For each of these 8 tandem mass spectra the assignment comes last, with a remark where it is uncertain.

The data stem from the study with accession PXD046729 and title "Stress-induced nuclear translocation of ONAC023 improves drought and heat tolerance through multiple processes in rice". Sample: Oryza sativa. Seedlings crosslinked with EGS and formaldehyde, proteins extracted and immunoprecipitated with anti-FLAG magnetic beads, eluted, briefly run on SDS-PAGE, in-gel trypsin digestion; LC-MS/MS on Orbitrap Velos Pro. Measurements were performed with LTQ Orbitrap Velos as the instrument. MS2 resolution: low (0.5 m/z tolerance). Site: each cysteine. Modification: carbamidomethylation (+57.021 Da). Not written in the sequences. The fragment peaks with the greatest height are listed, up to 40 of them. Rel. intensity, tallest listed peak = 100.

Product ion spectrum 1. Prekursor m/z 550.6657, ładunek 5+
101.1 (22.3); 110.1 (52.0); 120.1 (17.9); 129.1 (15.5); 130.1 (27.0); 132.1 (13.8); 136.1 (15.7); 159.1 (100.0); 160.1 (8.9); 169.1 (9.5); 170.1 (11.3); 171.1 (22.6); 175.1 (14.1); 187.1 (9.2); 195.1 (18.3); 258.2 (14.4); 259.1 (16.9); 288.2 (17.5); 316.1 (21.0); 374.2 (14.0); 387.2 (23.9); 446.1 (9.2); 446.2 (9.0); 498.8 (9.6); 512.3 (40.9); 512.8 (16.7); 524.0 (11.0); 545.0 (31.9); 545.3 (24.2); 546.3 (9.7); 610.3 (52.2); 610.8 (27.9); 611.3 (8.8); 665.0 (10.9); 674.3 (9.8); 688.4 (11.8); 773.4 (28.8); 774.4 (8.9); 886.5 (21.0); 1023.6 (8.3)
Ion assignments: nothing assigned
What it could be: unknown

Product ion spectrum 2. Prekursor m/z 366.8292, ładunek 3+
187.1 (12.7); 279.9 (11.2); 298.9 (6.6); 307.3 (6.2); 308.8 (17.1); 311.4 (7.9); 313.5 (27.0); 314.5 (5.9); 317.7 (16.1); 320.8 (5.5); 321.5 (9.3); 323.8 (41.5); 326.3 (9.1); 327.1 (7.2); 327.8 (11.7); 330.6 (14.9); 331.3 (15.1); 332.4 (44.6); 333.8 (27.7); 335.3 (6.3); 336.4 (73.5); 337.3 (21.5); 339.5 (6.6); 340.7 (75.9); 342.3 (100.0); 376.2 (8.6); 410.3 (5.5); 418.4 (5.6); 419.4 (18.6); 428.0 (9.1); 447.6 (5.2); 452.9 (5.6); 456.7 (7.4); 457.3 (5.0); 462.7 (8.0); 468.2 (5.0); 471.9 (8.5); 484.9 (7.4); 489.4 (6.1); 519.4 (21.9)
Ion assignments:
342.3: y2
307.3: y4(2+)
323.8: y6(3+)
321.5: b4(2+)
308.8: b6(3+)
468.2: b3-NH3
What it could be:
1) KY[+79.9663]LRN[+0.9840]S[+79.9663]R via the M+1 peak [low, 55%]
2) KY[+79.9663]LRNS[+79.9663]R via the M+2 peak [very low, 30%]

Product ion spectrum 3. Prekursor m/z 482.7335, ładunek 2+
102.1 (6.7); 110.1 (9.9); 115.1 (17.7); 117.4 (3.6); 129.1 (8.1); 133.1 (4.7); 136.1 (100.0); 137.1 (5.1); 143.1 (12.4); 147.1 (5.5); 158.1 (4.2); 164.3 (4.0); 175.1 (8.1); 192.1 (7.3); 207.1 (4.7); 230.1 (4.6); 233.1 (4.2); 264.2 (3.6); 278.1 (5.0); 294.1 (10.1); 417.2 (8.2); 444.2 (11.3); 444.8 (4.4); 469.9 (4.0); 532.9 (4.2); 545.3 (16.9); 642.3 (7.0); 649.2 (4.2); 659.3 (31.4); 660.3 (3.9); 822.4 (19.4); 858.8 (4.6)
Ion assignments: nothing assigned
What it could be: unidentified

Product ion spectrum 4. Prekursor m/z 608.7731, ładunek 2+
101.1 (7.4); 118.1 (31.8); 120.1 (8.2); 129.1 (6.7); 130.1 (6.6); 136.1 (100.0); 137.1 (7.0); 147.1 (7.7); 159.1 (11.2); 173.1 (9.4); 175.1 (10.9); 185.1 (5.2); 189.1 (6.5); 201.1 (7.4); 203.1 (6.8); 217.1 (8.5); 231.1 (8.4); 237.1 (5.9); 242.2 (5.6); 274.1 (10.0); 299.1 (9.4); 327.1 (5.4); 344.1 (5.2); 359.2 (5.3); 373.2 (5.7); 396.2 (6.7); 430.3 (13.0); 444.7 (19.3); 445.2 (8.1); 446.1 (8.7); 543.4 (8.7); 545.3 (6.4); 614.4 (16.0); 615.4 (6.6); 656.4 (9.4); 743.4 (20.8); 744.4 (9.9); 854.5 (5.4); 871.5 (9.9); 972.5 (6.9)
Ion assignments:
175.1: y1
543.4: y4
614.4: y5
743.4: y6
854.5: y7-H2O
615.4: y5 M+1
744.4: y6 M+1
What it could be:
1) Y[+79.9663]VEEADPRR via the M+2 peak [high, 90%]
Calculated monoisotopic mass: 1213.5129 Da | Bond coverage: 4 of 8

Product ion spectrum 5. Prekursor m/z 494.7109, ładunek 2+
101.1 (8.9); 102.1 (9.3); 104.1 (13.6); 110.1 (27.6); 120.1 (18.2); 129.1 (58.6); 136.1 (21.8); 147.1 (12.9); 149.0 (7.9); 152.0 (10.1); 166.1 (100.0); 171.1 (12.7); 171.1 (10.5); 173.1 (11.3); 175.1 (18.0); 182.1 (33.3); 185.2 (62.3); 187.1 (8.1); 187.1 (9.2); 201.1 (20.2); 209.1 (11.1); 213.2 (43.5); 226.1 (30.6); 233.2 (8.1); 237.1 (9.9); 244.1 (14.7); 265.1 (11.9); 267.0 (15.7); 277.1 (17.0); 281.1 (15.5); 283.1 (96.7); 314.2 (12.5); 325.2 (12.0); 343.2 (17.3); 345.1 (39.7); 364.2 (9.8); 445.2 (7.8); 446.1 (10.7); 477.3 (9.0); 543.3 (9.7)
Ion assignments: nothing assigned
What it could be: unassigned

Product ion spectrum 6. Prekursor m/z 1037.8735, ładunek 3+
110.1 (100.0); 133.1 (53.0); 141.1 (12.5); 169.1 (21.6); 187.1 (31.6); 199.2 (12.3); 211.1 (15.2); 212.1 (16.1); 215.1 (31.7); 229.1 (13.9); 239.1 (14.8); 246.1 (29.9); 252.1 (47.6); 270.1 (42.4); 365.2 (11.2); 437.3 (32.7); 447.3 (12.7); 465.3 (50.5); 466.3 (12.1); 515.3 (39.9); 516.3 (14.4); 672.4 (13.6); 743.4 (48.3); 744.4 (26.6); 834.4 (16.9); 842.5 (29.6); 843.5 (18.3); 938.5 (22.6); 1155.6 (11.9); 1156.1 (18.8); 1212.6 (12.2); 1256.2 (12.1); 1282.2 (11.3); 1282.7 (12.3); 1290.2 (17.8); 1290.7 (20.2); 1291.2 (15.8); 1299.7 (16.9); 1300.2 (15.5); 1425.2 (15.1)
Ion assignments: nothing assigned
What it could be: unidentified

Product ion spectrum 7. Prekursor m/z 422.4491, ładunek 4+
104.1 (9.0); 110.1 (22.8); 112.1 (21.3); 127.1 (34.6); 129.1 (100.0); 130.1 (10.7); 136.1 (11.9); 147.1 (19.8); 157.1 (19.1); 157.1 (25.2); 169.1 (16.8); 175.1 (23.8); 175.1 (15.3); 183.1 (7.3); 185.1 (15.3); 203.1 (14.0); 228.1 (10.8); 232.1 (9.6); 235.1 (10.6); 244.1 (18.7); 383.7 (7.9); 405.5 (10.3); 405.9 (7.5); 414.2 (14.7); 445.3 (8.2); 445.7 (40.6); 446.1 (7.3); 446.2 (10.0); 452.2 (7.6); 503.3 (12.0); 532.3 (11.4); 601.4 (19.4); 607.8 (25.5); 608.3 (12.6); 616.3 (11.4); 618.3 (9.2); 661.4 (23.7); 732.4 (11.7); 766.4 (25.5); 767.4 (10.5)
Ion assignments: nothing assigned
What it could be: none found

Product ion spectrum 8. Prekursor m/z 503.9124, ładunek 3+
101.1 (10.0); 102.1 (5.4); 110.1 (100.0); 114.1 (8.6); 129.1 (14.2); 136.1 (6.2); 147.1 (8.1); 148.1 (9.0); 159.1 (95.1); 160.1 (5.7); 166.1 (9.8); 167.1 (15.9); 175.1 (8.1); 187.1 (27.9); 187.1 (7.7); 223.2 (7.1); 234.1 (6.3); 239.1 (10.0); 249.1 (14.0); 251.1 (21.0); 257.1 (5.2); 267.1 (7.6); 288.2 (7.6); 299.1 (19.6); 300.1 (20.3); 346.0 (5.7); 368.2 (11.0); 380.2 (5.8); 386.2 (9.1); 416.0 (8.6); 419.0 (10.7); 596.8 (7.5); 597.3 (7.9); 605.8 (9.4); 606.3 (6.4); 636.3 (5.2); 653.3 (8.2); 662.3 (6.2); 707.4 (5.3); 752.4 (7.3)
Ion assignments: nothing assigned
What it could be: unidentified